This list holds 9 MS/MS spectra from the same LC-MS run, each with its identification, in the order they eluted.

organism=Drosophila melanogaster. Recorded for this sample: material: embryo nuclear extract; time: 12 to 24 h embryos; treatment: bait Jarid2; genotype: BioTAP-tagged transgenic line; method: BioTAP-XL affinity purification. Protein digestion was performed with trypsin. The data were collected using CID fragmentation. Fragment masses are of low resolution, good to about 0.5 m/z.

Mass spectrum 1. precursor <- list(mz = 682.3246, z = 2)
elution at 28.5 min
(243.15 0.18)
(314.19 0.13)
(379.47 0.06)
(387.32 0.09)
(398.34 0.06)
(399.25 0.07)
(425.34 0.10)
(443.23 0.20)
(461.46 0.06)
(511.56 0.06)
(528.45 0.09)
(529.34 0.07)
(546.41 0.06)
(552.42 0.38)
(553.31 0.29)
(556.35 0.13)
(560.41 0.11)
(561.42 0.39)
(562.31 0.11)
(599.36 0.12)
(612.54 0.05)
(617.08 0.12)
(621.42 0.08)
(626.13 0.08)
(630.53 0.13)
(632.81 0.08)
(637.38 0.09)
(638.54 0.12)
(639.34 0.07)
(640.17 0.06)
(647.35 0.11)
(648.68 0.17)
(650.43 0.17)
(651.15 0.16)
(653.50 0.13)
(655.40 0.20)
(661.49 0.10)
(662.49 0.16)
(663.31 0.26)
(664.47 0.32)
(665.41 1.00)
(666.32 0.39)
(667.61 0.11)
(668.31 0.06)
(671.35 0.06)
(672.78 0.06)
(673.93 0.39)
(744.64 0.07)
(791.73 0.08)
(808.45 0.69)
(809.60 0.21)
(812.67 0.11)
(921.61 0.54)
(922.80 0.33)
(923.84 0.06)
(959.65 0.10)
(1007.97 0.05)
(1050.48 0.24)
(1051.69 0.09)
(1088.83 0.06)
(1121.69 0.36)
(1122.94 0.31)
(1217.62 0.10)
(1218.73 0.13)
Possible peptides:
  LEAELQQM[Oxidation]EEK	confident
Modifications: oxidation on M8
Monoisotopic mass: 1362.6337 Da
Explained intensity: 41%
Bonds covered: 8 of 10
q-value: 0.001
Precursor neutral mass: 1362.635 Da
Peak assignments: 243.15 -> b2; 314.19 -> b3; 387.32 -> y3-H2O; 425.34 -> b4-H2O; 443.23 -> b4; 461.46 -> y7^2; 552.42 -> y4; 556.35 -> b5; 561.42 -> y9^2; 626.13 -> y10^2; 663.31 -> y5-NH3; 808.45 -> y6; 809.60 -> y6 iso1; 921.61 -> y7; 922.80 -> y7 iso1; 959.65 -> b8; 1050.48 -> y8; 1121.69 -> y9; 1217.62 -> b10

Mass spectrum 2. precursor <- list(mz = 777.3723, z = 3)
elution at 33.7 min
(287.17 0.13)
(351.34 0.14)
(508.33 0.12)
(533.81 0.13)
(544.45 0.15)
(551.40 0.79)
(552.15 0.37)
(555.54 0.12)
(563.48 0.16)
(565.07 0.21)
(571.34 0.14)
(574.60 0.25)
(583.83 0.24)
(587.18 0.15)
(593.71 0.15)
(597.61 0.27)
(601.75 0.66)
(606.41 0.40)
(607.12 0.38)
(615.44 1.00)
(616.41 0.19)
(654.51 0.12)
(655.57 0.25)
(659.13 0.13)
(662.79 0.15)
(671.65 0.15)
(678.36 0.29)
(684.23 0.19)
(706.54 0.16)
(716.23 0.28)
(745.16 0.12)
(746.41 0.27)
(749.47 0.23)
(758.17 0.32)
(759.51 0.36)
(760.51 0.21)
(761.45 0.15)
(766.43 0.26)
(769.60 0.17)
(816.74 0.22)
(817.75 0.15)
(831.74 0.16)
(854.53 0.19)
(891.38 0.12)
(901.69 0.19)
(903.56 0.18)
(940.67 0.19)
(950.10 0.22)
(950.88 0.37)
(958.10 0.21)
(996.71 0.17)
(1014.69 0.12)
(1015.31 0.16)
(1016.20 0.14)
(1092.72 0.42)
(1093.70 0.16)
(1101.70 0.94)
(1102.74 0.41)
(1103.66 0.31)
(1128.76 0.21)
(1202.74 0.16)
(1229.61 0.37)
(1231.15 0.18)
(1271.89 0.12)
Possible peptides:
  DHFSSAGAGAGGLTPTSGAQEAGGVK	confident
Modifications: none
Monoisotopic mass: 2329.0935 Da
Explained intensity: 49%
Bonds covered: 10 of 25
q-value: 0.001
Precursor neutral mass: 2329.095 Da
Peak assignments: 508.33 -> b12^2; 551.40 -> y12^2; 565.07 -> b13^2; 601.75 -> y13^2; 606.41 -> b14-H2O^2; 615.44 -> b14^2; 758.17 -> b17^2; 759.51 -> y8; 760.51 -> y8 iso1; 816.74 -> y9; 817.75 -> y9 iso1; 901.69 -> b10; 903.56 -> y10; 950.88 -> b21^2; 1014.69 -> b23^2; 1092.72 -> b25^2; 1101.70 -> y12; 1102.74 -> y12 iso1; 1128.76 -> b13; 1202.74 -> y13; 1229.61 -> b14

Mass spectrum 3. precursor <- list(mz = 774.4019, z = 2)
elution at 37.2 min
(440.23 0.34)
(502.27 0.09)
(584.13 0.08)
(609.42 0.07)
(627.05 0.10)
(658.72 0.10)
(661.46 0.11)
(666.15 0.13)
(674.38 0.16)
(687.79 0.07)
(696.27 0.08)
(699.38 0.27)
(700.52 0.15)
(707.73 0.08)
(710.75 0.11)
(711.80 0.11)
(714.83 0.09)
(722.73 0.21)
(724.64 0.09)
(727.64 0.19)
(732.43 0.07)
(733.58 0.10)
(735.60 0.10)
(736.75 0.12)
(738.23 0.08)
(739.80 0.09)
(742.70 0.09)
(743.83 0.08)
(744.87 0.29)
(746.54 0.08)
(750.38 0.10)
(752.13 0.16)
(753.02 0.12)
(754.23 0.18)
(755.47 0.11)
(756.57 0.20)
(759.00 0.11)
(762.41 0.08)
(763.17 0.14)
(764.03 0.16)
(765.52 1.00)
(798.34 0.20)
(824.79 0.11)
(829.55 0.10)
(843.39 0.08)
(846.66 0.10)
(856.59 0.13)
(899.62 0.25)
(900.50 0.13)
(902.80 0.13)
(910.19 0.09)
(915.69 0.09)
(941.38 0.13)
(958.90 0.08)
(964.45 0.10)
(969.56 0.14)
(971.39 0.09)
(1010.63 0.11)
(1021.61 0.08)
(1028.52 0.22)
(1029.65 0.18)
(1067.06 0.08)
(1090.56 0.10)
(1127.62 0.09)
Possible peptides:
  VGTYVETVDGSPPVK	confident
Modifications: none
Monoisotopic mass: 1546.7879 Da
Explained intensity: 39%
Bonds covered: 9 of 14
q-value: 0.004
Precursor neutral mass: 1546.789 Da
Peak assignments: 440.23 -> y4; 502.27 -> b5-H2O; 696.27 -> y13^2; 699.38 -> y7; 700.52 -> y7 iso1; 732.43 -> b7-H2O; 750.38 -> b7; 765.52 -> prec-H2O^2; 798.34 -> y8; 899.62 -> y9; 900.50 -> y9 iso1; 964.45 -> b9; 1021.61 -> b10; 1028.52 -> y10; 1029.65 -> y10 iso1; 1090.56 -> b11-H2O; 1127.62 -> y11

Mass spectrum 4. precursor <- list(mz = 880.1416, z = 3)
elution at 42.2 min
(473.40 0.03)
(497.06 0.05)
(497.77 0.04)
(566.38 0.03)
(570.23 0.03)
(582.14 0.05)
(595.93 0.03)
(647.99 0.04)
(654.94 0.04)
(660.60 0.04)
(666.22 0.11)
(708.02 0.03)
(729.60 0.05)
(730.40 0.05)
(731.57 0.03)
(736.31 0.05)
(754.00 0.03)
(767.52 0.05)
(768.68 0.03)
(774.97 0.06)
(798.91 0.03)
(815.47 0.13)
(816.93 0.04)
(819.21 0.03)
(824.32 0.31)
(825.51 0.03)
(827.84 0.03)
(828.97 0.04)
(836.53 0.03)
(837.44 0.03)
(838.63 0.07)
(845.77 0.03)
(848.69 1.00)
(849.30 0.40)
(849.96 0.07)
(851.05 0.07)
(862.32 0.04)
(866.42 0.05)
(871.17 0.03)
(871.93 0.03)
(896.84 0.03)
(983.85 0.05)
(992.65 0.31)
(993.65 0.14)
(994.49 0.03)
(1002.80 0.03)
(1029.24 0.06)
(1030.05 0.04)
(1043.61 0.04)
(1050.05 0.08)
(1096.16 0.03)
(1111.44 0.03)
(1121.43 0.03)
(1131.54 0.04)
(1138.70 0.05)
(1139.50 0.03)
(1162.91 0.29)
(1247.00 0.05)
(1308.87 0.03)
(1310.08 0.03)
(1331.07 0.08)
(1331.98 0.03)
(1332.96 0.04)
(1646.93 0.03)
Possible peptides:
  RAEQQAVANPAATPAGLPAGGGAPGLPAK	fairly confident
Modifications: none
Monoisotopic mass: 2637.3987 Da
Explained intensity: 24%
Bonds covered: 4 of 28
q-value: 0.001
Precursor neutral mass: 2637.403 Da
Peak assignments: 582.14 -> y14^2; 666.22 -> y16^2; 824.32 -> b17^2 or y10; 992.65 -> y12; 1029.24 -> b23^2; 1162.91 -> b26^2 or y14; 1308.87 -> b13; 1646.93 -> b17

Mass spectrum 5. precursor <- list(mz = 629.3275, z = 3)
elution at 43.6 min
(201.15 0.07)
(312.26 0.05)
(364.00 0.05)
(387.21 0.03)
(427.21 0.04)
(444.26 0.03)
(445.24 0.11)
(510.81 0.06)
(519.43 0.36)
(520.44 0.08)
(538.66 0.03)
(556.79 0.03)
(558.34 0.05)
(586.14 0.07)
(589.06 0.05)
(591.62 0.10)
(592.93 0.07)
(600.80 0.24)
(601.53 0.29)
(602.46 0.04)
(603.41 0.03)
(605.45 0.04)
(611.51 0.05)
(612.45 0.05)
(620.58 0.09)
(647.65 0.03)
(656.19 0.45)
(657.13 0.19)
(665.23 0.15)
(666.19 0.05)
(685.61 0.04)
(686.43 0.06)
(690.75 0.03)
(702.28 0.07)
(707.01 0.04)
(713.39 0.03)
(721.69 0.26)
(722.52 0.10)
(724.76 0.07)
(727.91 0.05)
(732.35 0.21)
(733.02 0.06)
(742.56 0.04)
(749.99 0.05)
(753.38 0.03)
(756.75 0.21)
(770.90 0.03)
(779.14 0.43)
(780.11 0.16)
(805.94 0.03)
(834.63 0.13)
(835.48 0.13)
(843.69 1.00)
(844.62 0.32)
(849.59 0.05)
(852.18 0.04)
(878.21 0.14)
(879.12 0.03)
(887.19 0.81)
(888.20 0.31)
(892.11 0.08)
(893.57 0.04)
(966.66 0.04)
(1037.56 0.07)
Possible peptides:
  ISEDIQYPVDHTSIIR	confident
Modifications: none
Monoisotopic mass: 1884.9581 Da
Explained intensity: 50%
Bonds covered: 7 of 15
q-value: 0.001
Precursor neutral mass: 1884.961 Da
Peak assignments: 201.15 -> b2; 427.21 -> b4-H2O; 445.24 -> b4; 519.43 -> y9^2; 558.34 -> b5; 591.62 -> y15^3 or y10-H2O^2; 600.80 -> y10^2; 665.23 -> y11^2; 686.43 -> b6; 721.69 -> y12^2; 779.14 -> y13^2; 834.63 -> y14-H2O^2; 843.69 -> y14^2; 849.59 -> b7; 878.21 -> y15-H2O^2; 887.19 -> y15^2; 1037.56 -> y9

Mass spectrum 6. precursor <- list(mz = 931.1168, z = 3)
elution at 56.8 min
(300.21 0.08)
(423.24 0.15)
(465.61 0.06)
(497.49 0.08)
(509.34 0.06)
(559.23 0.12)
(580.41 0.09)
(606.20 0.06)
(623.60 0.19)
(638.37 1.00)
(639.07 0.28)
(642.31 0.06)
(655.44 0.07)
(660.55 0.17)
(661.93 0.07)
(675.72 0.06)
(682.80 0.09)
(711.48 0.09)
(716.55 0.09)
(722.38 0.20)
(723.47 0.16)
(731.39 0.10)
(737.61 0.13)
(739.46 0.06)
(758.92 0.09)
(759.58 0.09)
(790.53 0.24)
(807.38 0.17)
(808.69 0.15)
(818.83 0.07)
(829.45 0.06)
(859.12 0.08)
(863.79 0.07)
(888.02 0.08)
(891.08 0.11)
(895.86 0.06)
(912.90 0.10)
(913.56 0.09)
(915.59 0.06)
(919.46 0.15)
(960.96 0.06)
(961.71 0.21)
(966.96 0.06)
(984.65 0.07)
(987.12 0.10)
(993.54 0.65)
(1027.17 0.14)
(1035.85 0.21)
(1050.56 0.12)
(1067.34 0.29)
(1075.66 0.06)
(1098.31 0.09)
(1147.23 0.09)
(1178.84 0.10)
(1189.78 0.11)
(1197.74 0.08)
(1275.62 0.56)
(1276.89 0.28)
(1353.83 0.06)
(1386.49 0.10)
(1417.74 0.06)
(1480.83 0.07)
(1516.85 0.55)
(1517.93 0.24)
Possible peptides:
  LANVDFFPNGPSTGVPGADNVVEATM[Oxidation]R	fairly confident
Modifications: oxidation on M26
Monoisotopic mass: 2790.3283 Da
Explained intensity: 39%
Bonds covered: 8 of 26
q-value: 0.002
Precursor neutral mass: 2790.329 Da
Peak assignments: 423.24 -> y3; 638.37 -> y12^2; 642.31 -> b6-H2O; 716.55 -> y14^2; 722.38 -> y6; 758.92 -> b15^2; 807.38 -> b7 or b16^2; 859.12 -> y17^2; 1035.85 -> b21^2; 1050.56 -> y9; 1075.66 -> b10; 1197.74 -> y23^2; 1275.62 -> y12; 1417.74 -> b14; 1516.85 -> b15; 1517.93 -> b15 iso1

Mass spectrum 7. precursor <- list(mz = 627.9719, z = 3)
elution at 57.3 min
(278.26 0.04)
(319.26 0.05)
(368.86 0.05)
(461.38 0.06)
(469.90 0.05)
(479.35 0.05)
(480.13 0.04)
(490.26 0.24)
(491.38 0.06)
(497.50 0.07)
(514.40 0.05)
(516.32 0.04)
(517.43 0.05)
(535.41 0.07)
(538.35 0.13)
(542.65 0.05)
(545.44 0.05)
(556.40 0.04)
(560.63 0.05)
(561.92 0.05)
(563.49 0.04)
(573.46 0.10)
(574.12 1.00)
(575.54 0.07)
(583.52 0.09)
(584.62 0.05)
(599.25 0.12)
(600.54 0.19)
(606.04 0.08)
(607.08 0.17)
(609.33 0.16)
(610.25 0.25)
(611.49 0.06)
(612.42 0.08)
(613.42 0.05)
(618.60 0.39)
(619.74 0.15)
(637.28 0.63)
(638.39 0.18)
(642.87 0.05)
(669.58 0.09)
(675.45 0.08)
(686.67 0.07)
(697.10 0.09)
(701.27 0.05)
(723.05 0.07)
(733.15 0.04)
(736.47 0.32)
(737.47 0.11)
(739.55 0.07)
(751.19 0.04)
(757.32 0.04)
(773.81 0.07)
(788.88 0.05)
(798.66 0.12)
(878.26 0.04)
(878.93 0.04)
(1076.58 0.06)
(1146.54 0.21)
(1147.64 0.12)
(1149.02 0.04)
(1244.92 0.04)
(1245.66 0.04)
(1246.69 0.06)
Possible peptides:
  TPEEVIEYNAVFWER	confident
Modifications: none
Monoisotopic mass: 1880.8945 Da
Explained intensity: 52%
Bonds covered: 7 of 14
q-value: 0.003
Precursor neutral mass: 1880.894 Da
Peak assignments: 319.26 -> y4^2; 368.86 -> y5^2; 461.38 -> y7^2; 490.26 -> y3; 491.38 -> y3 iso1; 538.35 -> b9^2 or b5-H2O; 556.40 -> b5; 574.12 -> b10^2; 607.08 -> y9^2; 637.28 -> y4; 638.39 -> y4 iso1; 669.58 -> b6; 697.10 -> b12^2; 736.47 -> y5; 737.47 -> y5 iso1; 798.66 -> b7; 1146.54 -> b10; 1147.64 -> b10 iso1; 1245.66 -> b11

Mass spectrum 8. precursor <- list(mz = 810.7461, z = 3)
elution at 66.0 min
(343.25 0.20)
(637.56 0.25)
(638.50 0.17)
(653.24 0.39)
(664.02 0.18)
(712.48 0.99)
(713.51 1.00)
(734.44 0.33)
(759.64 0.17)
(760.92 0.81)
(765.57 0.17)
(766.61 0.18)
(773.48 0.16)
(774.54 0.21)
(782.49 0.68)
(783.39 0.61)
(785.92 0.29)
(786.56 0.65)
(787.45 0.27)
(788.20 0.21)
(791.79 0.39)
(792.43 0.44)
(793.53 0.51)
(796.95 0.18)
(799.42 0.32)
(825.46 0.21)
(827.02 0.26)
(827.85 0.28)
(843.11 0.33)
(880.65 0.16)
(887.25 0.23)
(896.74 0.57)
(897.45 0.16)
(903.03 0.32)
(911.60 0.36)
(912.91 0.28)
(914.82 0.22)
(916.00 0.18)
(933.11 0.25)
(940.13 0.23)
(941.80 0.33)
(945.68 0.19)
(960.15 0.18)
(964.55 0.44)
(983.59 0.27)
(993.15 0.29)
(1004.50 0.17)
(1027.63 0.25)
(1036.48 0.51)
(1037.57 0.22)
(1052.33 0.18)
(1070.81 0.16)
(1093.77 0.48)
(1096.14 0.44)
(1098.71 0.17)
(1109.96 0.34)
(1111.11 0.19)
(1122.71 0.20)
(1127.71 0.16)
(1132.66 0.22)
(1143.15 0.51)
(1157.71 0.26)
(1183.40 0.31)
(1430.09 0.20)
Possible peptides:
  NEVVNLLESAGFSSSNPYYIVK	fairly confident
Modifications: none
Monoisotopic mass: 2429.2115 Da
Explained intensity: 20%
Bonds covered: 8 of 21
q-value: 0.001
Precursor neutral mass: 2429.216 Da
Peak assignments: 343.25 -> b3; 637.56 -> b12^2; 653.24 -> y11^2; 765.57 -> b7-NH3 or y6-NH3; 782.49 -> y6 or b7; 896.74 -> y7; 911.60 -> b8; 983.59 -> y8; 1027.63 -> b19-H2O^2; 1036.48 -> b19^2; 1070.81 -> y9; 1157.71 -> y10

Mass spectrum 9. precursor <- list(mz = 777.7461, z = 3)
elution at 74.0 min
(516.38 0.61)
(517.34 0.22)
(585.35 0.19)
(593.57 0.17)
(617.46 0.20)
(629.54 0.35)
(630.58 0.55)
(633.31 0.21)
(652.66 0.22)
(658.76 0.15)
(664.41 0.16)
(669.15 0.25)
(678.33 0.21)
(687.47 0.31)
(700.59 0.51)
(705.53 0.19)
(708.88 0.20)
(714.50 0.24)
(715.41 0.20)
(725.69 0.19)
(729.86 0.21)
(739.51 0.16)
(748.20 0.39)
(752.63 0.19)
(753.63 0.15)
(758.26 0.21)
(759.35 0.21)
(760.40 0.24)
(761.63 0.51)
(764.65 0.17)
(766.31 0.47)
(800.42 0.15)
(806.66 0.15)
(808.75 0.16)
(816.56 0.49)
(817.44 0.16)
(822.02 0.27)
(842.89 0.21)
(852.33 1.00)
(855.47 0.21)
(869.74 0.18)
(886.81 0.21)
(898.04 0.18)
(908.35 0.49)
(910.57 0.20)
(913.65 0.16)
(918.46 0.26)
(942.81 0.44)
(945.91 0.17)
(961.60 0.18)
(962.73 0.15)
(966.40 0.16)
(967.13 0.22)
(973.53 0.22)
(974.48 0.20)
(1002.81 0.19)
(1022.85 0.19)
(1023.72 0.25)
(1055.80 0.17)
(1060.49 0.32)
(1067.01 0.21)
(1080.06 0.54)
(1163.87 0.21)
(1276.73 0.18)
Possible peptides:
  LSSPSAQESFELLNQAIEVLR	fairly confident
Modifications: none
Monoisotopic mass: 2330.2118 Da
Explained intensity: 34%
Bonds covered: 8 of 20
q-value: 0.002
Precursor neutral mass: 2330.216 Da
Peak assignments: 516.38 -> y4; 517.34 -> y4 iso1; 585.35 -> y10^2; 629.54 -> y5; 700.59 -> y6; 752.63 -> b14^2; 766.31 -> y13^2; 800.42 -> b8; 816.56 -> b15^2; 852.33 -> b16^2; 908.35 -> b17^2; 942.81 -> y8; 1022.85 -> y18^2 or b19^2; 1055.80 -> y9; 1276.73 -> b12